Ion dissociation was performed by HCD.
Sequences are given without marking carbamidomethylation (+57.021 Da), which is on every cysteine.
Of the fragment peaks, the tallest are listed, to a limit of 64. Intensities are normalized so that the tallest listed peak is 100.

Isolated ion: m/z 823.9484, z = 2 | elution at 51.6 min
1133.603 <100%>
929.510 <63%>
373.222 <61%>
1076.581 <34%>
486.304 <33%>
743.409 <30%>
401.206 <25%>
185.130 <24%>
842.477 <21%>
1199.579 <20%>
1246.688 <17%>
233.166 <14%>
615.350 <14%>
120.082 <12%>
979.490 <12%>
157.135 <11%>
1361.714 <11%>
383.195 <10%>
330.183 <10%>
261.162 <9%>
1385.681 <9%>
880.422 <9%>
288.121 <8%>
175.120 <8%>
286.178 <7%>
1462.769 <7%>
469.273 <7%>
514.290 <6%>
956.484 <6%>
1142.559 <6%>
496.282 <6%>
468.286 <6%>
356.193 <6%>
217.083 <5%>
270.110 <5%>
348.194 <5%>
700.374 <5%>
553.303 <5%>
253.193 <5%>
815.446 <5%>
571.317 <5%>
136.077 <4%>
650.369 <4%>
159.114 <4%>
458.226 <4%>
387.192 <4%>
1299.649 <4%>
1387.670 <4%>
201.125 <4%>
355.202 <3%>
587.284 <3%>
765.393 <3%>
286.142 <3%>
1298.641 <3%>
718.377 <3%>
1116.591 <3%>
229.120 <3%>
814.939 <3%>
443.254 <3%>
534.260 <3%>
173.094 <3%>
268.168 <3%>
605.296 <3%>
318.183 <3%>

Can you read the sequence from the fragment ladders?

For the precursor at m/z 823.9484 in charge state 2+, the neutral mass is 1645.882 Da.

y series (read from the C-terminus; start 19.018, water plus a proton):
y1 175.120: +156.102 = R
y3 373.222: +198.102 = possibly P + T (order not shown)
y4 486.304: +113.082 = L/I
y5 615.350: +129.046 = E
y6 743.409: +128.059 = Q
y7 842.477: +99.068 = V
y8 929.510: +87.033 = S
y9 1076.581: +147.071 = F
y10 1133.603: +57.022 = G
y11 1246.688: +113.085 = L/I
y12 1361.714: +115.026 = D
y13 1462.769: +101.055 = T
Remaining mass between the last y ion and MH+: 184.12 = possibly A + L/I (order not shown)

b series read N-terminus first; origin at a proton (1.007):
b2 185.130: +184.123 = possibly A + L/I (order not shown)
b3 286.178: +101.048 = T
b4 401.206: +115.028 = D
b5 514.290: +113.084 = L/I
b6 571.317: +57.027 = G
b7 718.377: +147.060 = F

Putting the steps together: <gap 184.123>TDLGFSVQEL<gap 198.102>R. This is not a full sequence. Each L may be isoleucine.

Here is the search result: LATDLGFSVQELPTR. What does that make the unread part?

LA accounts for the 184.123 gap (calc. 184.121).
PT accounts for the 198.102 gap (calc. 198.100).
The peptide's calculated mass is 1645.868 Da.

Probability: 0.99
Peak assignments: y1 at 175.120 | y3 at 373.222 | y4 at 486.304 | y5 at 615.350 | y6 at 743.409 | y7 at 842.477 | y8 at 929.510 | y9 at 1076.581 | y10 at 1133.603 | y11 at 1246.688 | y12 at 1361.714 | y13 at 1462.769 | b2 at 185.130 | b3 at 286.178 | b4 at 401.206 | b5 at 514.290 | b6 at 571.317 | b7 at 718.377 | y3-NH3 at 356.193 | b3-H2O at 268.168 | b4-H2O at 383.195 | b5-H2O at 496.282 | b6-H2O at 553.303 | b7-H2O at 700.374 | a2 at 157.135 | parent-H2O++ at 814.939 | internal AT at 173.094 | internal DL-CO at 201.125 | internal TD at 217.083 | internal DL at 229.120 | internal ATD-H2O at 270.110 | internal DLG at 286.142 | internal ATD at 288.121 | internal LGF at 318.183 | internal TDLG at 387.192 | immonium F at 120.082 | parent-H2O++ M+1 at 815.446